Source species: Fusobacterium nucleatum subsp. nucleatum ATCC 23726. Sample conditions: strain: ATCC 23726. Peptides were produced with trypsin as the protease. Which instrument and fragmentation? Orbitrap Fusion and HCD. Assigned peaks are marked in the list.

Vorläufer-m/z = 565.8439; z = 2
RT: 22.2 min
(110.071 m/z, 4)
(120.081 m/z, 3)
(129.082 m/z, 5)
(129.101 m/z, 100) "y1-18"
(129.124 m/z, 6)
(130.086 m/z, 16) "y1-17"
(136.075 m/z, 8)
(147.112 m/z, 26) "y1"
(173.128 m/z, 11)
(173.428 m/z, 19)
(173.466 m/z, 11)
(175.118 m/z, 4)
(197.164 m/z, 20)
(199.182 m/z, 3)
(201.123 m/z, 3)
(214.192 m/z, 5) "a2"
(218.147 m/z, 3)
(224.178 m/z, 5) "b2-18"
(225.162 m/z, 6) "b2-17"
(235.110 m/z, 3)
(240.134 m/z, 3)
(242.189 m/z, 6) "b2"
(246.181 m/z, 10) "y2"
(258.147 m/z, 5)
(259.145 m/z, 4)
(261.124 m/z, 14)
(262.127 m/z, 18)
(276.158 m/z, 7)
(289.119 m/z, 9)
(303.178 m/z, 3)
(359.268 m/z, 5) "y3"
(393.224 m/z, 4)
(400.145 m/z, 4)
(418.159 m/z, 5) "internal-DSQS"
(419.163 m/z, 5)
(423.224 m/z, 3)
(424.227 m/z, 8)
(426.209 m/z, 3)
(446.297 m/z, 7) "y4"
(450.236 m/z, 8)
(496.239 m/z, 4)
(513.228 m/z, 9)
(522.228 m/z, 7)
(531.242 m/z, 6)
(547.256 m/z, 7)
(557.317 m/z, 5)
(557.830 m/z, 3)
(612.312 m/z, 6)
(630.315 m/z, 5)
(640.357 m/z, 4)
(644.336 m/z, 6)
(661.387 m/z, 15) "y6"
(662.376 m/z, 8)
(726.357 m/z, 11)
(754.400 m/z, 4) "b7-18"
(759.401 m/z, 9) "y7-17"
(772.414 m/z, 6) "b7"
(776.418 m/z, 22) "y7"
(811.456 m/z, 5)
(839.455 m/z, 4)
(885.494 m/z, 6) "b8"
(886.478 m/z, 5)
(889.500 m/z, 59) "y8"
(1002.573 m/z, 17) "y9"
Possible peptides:
  KIIDSQSLVK	0.99
Modifications: none | Molecular formula: C50H91N13O16 | Calculated monoisotopic mass: 1129.6707 Da | Error: +2.3 ppm | Backbone bonds with an ion: 8 of 9 | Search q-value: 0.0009 | Taxon: Fusobacterium nucleatum | Residues whose order the peaks leave open: S5-Q6